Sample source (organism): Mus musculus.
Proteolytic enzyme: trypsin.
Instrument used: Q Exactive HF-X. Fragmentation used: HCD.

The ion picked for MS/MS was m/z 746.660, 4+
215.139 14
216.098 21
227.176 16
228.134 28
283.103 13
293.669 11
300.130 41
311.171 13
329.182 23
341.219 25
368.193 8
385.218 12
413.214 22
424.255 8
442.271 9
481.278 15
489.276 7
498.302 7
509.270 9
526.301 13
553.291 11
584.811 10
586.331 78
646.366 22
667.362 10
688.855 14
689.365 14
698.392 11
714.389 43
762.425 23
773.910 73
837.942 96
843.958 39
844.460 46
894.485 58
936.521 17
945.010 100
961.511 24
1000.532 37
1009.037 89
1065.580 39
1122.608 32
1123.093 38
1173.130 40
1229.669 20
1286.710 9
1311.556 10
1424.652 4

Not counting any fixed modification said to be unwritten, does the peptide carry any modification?
No modifications to list.

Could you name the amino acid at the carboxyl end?
It is arginine (R).

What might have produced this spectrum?
GQNLLLTNLQTIQGILERSETETKQR (99%)

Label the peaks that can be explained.
y16++ = 945.010, y14++ = 837.942, y17++ = 1009.037, y13++ = 773.910, y15++ = 894.485, b3 = 300.130, y20++ = 1173.130, y18++ = 1065.580, y17-NH3++ = 1000.532, y19++ = 1122.608, NL internal = 228.134, NLL internal = 341.219, LTN internal = 329.182, b4 = 413.214, TN internal = 216.098, y21++ = 1229.669, LL internal = 227.176, y11++ = 688.855, LT internal = 215.139, b3-NH3 = 283.103, LTN-H2O internal = 311.171, b5 = 526.301, a4 = 385.218, b5-NH3 = 509.270, a5 = 498.302

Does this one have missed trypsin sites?
The count is 2, after R18 and K24.